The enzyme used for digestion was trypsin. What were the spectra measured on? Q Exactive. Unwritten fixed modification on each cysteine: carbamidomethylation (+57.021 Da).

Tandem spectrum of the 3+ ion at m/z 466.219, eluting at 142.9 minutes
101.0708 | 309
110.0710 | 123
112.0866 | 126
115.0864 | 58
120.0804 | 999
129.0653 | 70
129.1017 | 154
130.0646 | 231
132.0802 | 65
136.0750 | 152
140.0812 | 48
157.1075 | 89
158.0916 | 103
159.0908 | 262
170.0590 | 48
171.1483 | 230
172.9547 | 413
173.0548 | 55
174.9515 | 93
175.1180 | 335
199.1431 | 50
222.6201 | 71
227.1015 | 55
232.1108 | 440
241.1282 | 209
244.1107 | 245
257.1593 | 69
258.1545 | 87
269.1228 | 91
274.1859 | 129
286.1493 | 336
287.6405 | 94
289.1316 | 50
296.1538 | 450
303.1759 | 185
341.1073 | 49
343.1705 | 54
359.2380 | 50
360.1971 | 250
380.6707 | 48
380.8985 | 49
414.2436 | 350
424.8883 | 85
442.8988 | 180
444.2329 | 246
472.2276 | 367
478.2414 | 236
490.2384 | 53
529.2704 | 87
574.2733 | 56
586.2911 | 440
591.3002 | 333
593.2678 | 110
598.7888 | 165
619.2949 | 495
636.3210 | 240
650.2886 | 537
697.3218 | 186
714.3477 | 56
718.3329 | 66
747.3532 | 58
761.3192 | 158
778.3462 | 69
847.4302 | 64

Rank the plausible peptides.
REWFQGDGM(ox)VR (prob. 99%)

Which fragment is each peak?
120.08 = F immonium | 650.29 = y6 | 619.29 = b4 | 586.29 = y6-CH4SO | 472.23 = b3 | 414.24 = y4-CH4SO | 286.15 = b2 | 175.12 = y1 | 591.30 = a4 | 101.07 = Q immonium | 159.09 = W immonium | 444.23 = a3 | 478.24 = y4 | 761.32 = y7-NH3 | 274.19 = y2 | 112.09 = R-NH3 immonium | 593.27 = y5 | 158.09 = y1-NH3 | 269.12 = b2-NH3 | 157.11 = y1-H2O | 258.15 = a2 | 529.27 = y5-CH4SO | 257.16 = y2-NH3 | 778.35 = y7 | 747.35 = b5 | 714.35 = y7-CH4SO | 173.05 = internal GD | 380.67 = y7-H2O 2+

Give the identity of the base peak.
The peak at m/z 120.0804 belongs to F immonium, i.e. the immonium ion of phenylalanine.

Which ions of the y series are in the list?
y1, y2, y4, y5, y6 and y7.